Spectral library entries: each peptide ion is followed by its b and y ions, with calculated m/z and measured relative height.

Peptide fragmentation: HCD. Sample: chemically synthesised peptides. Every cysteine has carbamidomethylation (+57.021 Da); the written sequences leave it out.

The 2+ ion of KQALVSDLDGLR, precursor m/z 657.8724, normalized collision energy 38
175.119:0.380 = y1+, 257.161:0.110 = b2+,
288.203:0.030 = y2+, 328.198:0.140 = b3+,
345.224:1.000 = y3+, 441.282:0.060 = b4+,
460.251:0.060 = y4+, 540.350:0.020 = b5+,
573.336:0.450 = y5+, 688.362:0.090 = y6+,
775.394:0.500 = y7+, 874.463:0.410 = y8+,
970.520:0.010 = b9+, 987.547:0.300 = y9+,
1058.584:0.680 = y10+, 1186.643:0.160 = y11+

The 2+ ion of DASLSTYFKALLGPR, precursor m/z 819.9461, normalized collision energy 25
175.119:0.037 = y1+, 187.071:0.148 = b2+,
272.172:0.136 = y2+, 274.103:0.568 = b3+,
329.193:0.617 = y3+, 387.187:0.259 = b4+,
442.277:0.333 = y4+, 474.219:0.198 = b5+,
532.816:0.099 = y9++, 555.361:0.284 = y5+,
575.267:0.062 = b6+, 583.340:0.296 = y10++,
626.398:0.753 = y6+, 626.856:0.667 = y11++,
683.398:0.506 = y12++, 684.364:0.099 = b13++,
726.914:0.975 = y13++, 738.330:0.136 = b7+,
754.493:0.543 = y7+, 762.433:1.000 = y14++,
885.399:0.099 = b8+, 901.562:0.889 = y8+,
1013.494:0.062 = b9+, 1064.625:0.667 = y9+,
1165.673:0.457 = y10+, 1197.615:0.111 = b11+,
1252.705:0.580 = y11+, 1310.699:0.136 = b12+

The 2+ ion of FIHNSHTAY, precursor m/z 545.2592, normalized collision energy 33
182.081:0.680 = y1+, 253.118:0.400 = y2+,
261.160:0.250 = b2+, 289.632:0.100 = y5++,
354.166:0.080 = y3+, 368.680:0.590 = b6++,
398.219:0.560 = b3+, 415.183:1.000 = y7++,
419.204:0.870 = b7++, 454.722:0.310 = b8++,
471.725:0.160 = y8++, 491.225:0.170 = y4+,
512.262:0.090 = b4+, 578.257:0.220 = y5+,
599.294:0.170 = b5+, 692.300:0.320 = y6+,
736.353:0.210 = b6+, 829.359:0.850 = y7+,
837.400:0.070 = b7+

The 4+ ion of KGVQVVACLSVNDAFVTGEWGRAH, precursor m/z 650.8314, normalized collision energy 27
156.077:0.729 = y1+, 227.114:0.062 = y2+,
306.197:0.104 = b6++, 341.716:0.146 = b7++,
406.694:0.021 = y7++, 413.251:0.062 = b4+,
421.731:0.167 = b8++, 440.236:0.104 = y4+,
457.217:0.042 = y8++, 478.273:0.083 = b9++,
487.229:0.042 = y13+++, 506.752:0.104 = y9++,
512.319:0.312 = b5+, 520.251:0.021 = y14+++,
521.789:0.208 = b10++, 580.286:0.167 = y10++,
611.388:0.312 = b6+, 615.804:0.188 = y11++,
626.316:0.167 = y5+, 640.300:0.062 = y17+++,
673.318:0.208 = y12++, 682.425:0.458 = b7+,
730.339:0.938 = y13++, 755.358:0.042 = y6+,
779.873:0.521 = y14++, 812.380:0.250 = y7+,
823.390:1.000 = y15++, 842.455:0.646 = b8+,
844.445:0.062 = b16++, 879.932:0.312 = y16++,
913.427:0.333 = y8+, 955.539:0.167 = b9+,
959.947:0.146 = y17++, 995.465:0.083 = y18++,
1012.496:0.146 = y9+, 1042.571:0.104 = b10+,
1159.564:0.062 = y10+